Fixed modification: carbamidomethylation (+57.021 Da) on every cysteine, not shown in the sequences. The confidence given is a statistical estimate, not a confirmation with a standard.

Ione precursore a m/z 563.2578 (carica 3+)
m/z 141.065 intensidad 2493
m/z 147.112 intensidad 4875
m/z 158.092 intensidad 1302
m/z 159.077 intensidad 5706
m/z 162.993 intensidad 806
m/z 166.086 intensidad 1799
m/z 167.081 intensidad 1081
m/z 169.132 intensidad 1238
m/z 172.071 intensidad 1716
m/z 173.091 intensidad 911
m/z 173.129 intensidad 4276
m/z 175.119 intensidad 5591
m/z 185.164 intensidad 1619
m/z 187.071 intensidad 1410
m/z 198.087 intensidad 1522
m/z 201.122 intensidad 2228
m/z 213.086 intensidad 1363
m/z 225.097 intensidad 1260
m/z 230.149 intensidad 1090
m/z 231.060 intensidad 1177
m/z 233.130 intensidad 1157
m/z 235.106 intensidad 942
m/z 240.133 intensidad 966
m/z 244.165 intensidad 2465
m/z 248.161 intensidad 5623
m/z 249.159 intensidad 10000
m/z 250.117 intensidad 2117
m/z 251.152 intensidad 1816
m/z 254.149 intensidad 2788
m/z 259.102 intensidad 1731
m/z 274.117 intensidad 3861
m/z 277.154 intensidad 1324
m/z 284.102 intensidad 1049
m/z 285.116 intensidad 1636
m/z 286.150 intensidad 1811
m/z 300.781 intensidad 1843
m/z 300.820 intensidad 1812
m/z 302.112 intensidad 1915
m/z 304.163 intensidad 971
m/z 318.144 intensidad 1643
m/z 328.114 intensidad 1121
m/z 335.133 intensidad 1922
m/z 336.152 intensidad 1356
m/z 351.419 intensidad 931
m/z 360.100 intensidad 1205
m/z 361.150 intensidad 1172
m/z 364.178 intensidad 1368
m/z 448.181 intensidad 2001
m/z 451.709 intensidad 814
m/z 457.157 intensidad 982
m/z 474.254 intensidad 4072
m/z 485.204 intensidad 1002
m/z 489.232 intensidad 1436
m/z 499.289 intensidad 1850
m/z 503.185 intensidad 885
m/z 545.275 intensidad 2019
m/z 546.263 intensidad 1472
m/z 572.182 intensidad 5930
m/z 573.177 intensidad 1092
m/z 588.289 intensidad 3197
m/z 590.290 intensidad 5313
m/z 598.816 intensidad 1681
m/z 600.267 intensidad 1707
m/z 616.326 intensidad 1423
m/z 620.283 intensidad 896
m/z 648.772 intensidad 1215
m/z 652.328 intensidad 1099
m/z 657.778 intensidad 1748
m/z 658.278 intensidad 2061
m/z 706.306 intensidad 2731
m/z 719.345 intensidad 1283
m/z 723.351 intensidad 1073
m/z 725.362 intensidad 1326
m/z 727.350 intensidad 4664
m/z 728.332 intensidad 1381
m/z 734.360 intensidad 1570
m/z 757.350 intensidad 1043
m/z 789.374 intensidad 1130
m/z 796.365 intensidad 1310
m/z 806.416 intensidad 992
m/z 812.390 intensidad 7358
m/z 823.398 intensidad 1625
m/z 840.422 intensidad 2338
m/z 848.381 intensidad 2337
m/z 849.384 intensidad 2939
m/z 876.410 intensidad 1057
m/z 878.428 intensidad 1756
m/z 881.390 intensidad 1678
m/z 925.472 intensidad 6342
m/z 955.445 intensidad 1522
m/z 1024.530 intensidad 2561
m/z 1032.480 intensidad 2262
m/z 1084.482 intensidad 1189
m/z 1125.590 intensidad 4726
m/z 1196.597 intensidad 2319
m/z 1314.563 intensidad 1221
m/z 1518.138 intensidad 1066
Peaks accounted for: 158.092 = y1-NH3+; 175.119 = y1+; 249.159 = a2+; 277.154 = b2+; 286.150 = y2-H2O+; 304.163 = y2+; 328.114 = PN(deam)D internal; 364.178 = y6++; 457.157 = PN(deam)DE internal; 489.232 = b4+; 572.182 = PN(deam)DED internal; 590.290 = y5+; 600.267 = b10++; 648.772 = y11-H2O++; 657.778 = y11++; 658.278 = y11++ 13C; 706.306 = y12++; 727.350 = y6+; 823.398 = y7-NH3+; 840.422 = y7+; 955.445 = y8+; 1084.482 = y9+; 1314.563 = y11+
Top candidate: LYPN(deam)DEDIHTANER (99%)
Molecular formula: C71H106N20O28 | Share of listed intensity explained: 29% | Source protein: Argininosuccinate lyase (Asl, P20673) | Location: 81-94 | Protein's organism: Rattus norvegicus | Stretches of unproven order: L1-Y2, A11-N12

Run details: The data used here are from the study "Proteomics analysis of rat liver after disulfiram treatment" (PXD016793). In terms of species, the sample is from Rattus norvegicus. Conditions of this sample: strain: Sprague-Dawley; material: liver; treatment: disulfiram; dose: 100 mg/kg body weight; medium: standard diet; time: 12 weeks. Proteins were cut into peptides with trypsin. Data were collected with HCD fragmentation on Q Exactive.